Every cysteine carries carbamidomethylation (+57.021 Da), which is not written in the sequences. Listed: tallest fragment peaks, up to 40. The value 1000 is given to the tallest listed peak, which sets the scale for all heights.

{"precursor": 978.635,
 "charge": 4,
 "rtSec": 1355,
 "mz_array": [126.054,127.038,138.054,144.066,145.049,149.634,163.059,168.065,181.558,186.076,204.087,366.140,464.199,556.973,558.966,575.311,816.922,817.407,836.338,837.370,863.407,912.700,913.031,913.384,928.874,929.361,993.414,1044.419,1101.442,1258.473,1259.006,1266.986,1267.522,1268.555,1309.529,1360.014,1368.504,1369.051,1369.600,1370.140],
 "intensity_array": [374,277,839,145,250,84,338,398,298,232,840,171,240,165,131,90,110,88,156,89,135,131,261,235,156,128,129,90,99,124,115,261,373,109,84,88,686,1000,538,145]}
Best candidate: unknown
Measured neutral mass: 3910.511 Da

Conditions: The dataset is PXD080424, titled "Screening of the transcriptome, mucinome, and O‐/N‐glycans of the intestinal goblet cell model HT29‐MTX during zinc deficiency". The sample was prepared from Homo sapiens. The digest was prepared with trypsin. Instrument = Orbitrap Eclipse; fragmentation = HCD.